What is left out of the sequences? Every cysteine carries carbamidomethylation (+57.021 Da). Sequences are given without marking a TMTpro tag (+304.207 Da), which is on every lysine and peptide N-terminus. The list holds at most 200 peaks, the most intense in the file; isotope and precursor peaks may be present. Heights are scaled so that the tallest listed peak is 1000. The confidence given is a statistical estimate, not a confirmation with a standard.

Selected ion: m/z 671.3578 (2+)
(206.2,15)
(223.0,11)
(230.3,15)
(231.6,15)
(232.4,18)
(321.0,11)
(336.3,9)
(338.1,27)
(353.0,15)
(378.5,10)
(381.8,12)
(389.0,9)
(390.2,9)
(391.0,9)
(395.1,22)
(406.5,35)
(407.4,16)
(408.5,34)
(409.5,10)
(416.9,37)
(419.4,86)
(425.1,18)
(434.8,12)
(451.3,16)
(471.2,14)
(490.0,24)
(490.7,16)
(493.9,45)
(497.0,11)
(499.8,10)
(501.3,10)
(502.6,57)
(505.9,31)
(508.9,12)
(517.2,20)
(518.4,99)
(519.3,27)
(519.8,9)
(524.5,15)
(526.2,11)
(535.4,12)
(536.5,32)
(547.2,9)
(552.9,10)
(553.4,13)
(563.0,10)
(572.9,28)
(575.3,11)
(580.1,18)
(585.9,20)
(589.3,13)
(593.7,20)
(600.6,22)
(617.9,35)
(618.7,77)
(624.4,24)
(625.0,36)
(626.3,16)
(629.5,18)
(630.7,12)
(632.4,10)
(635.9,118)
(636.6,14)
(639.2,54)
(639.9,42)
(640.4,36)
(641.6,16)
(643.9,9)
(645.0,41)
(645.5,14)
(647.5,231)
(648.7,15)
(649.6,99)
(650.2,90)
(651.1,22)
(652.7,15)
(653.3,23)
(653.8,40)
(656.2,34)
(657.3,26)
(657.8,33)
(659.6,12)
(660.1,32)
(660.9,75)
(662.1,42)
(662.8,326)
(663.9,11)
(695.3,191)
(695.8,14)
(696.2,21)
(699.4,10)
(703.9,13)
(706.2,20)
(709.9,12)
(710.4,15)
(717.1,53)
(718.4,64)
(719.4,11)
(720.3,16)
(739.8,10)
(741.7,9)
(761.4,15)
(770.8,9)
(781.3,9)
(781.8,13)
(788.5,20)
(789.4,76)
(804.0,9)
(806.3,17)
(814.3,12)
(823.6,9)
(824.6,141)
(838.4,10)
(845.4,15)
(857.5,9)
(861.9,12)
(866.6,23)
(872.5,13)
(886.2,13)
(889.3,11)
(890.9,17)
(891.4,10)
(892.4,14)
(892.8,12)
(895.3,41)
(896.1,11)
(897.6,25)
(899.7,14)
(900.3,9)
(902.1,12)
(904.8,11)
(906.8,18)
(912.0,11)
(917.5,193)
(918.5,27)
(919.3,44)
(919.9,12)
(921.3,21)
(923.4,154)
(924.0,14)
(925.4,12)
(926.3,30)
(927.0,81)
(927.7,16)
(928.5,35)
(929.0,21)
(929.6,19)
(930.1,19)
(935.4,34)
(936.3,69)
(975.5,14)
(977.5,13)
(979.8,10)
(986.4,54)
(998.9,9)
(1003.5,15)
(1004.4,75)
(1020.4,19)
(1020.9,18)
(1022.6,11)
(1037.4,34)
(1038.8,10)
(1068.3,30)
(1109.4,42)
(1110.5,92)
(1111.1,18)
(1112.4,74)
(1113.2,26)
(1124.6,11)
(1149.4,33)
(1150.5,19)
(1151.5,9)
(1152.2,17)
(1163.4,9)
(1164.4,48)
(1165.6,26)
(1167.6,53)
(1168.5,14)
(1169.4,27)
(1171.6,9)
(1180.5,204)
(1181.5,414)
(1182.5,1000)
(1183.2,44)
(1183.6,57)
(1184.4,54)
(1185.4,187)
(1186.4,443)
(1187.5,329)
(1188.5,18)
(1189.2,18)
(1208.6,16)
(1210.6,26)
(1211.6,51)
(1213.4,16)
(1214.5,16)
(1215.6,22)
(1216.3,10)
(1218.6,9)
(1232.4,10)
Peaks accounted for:
| m/z | ion |
|---|---|
| 338.1 | y2 |
| 624.4 | y5 |
| 695.3 | y6 |
| 824.6 | y7 |
| 923.4 | y8 |
| 419.4 | b1 |
| 518.4 | b2 |
| 647.5 | b3 |
| 718.4 | b4 |
| 789.4 | b5 |
| 917.5 | b6 |
| 1004.4 | b7 |
| 1167.6 | b8 |
| 662.8 | prec-H2O²⁺ |
| 519.3 | b2 M+1 |
| 719.4 | b4 M+1 |
| 918.5 | b6 M+1 |
| 1168.5 | b8 M+1 |
Likeliest peptide: NVEAAQSYR 99%
PTMs: only the fixed ones; Elemental formula: C51[13C]7H93N15[15N]2O19; Theoretical neutral mass: 1340.7009 Da; Cleavages seen: 8 of 8; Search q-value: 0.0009; Protein: Cytokine receptor-like factor 3 (Crlf3, Q9Z2L7); Protein positions: 19-27; Species: Mus musculus; Precursor neutral mass: 1340.701 Da; Peptide ends: one end was not made by the enzyme; Order taken from the database: none

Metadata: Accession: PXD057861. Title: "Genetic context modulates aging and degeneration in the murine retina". Sampled organism(s): Mus musculus. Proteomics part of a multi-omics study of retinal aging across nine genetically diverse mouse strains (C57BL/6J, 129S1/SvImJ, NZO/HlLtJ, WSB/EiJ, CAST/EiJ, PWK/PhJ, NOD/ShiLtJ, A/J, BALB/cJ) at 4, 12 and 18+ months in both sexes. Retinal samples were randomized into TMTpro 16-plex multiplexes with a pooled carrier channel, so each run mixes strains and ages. Conditions of this sample: material: retina; mixed conditions: nine mouse strains at 4, 12 and 18 months, both sexes, plus pooled carrier channel. The protease here was trypsin. Instrument: Orbitrap Eclipse; fragmentation: CID. Fragment m/z values are accurate only to about 0.5.